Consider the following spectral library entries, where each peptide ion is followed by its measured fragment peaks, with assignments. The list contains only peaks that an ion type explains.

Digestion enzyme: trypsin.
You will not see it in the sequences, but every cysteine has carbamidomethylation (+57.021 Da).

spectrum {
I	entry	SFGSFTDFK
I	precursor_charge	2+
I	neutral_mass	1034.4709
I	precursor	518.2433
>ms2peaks
* m/z=84.08 relInt=6 annotation=K-17 immonium
* m/z=88.04 relInt=3 annotation=D immonium
* m/z=120.08 relInt=41 annotation=F immonium
* m/z=129.10 relInt=10 annotation=y1-18
* m/z=130.09 relInt=4 annotation=y1-17
* m/z=147.11 relInt=8 annotation=y1
* m/z=205.10 relInt=1 annotation=int(FG)
* m/z=207.11 relInt=100 annotation=a2
* m/z=217.08 relInt=1 annotation=int(TD)
* m/z=231.11 relInt=1 annotation=int(FT-18)
* m/z=235.11 relInt=10 annotation=b2
* m/z=249.12 relInt=2 annotation=int(FT)
* m/z=274.12 relInt=5 annotation=b3-18
* m/z=276.17 relInt=2 annotation=y2-18
* m/z=292.13 relInt=3 annotation=b3
* m/z=294.18 relInt=18 annotation=y2
* m/z=346.14 relInt=2 annotation=int(FTD-18)
* m/z=364.15 relInt=2 annotation=int(FTD)
* m/z=409.21 relInt=2 annotation=y3
* m/z=510.26 relInt=3 annotation=y4
* m/z=801.38 relInt=7 annotation=y7
}
Match probability: 99%